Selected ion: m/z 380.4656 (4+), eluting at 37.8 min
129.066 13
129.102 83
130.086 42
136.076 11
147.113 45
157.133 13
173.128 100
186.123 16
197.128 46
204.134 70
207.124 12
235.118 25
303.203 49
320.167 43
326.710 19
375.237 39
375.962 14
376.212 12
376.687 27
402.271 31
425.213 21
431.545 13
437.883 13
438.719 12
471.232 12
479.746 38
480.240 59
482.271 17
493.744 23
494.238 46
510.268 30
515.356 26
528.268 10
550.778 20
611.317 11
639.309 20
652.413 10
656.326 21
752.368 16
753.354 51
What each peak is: 147.11: y(1) +K; 204.13: y(2) +G; 303.20: y(3) +V; 402.27: y(4) +V; 515.36: y(5) +I; 652.41: y(6) +H; 326.71: y(6)++; 375.24: y(7)++ +P; 129.10: y(1)-H2O; 130.09: y(1)-NH3; 186.12: y(2)-H2O; 510.27: b(4)-NH3; 639.31: b(5)-NH3; 752.37: b(6)-H2O; 753.35: b(6)-NH3; 376.69: b(6)-H2O++; 425.21: b(7)-H2O++; 493.74: b(8)-H2O++; 494.24: b(8)-NH3++; 550.78: b(9)-NH3++; 375.96: precursor-H2O++++; 376.21: precursor-NH3++++; 207.12: internal PH-CO; 235.12: internal PH
Proposed peptide: QIREENPHIVVGK
Estimated confidence: confident, 99%
Modified residues: none
Chemical formula: C66H111N21O20
Precursor error: +1.2 ppm
Intensity explained: 63%
Cleavages seen: 7 of 12
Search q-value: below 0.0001
From protein: Dedicator of cytokinesis protein 1 isoform X1 (LOC113495489, A0A7E5VP45)
Location: 388-400
Precursor neutral mass: 1517.833 Da
Order not shown by the fragments: Q1-N6

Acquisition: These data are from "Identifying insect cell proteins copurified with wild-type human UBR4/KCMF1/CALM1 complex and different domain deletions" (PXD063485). The specimen is from Trichoplusia ni. Sample conditions: strain: High Five cells; material: purified recombinant human UBR4/KCMF1/CALM1 complex with copurified insect proteins; extract: HisTrap affinity and size-exclusion purification. Protease: trypsin. Setup: Orbitrap Exploris 480, HCD.